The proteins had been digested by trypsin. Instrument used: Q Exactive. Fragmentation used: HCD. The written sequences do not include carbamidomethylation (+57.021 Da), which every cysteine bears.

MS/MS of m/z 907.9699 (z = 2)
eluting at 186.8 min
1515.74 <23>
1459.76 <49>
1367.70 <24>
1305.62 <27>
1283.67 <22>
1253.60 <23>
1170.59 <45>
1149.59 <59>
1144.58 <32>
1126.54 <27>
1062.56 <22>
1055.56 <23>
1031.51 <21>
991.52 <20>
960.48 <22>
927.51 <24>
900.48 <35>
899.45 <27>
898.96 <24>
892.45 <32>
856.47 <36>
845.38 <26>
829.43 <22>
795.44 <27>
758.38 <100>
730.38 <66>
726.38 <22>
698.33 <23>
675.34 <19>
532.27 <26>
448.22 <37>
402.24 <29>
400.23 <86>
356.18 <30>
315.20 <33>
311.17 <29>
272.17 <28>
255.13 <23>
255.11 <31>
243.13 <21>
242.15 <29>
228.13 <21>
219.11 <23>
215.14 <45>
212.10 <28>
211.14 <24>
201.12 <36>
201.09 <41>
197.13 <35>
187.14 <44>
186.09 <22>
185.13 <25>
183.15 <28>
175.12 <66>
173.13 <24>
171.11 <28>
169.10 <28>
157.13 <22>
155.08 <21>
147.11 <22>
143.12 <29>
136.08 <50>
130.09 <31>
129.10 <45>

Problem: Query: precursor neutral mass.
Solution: 1813.925 Da, where the mass equals 2 times (m/z − 1.00728).

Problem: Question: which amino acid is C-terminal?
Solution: The residue is arginine (R).

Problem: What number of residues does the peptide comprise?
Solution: Peptide length = 16 residues.

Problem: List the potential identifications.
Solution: AFLEALDQATQNLPQR
ID confidence: 0.99

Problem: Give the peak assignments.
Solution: 175.12 y1, 400.23 y3, 856.47 y7, 927.51 y8, 1055.56 y9, 1170.59 y10, 1283.67 y11, 219.11 b2, 532.27 b5, 898.96 p-18(2+), 899.45 p-17(2+)

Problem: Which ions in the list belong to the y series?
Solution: y1, y3, y7, y8, y9, y10 and y11.

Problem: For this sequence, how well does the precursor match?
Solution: m/z calculated: 907.9734. Resulting error: -3.9 ppm.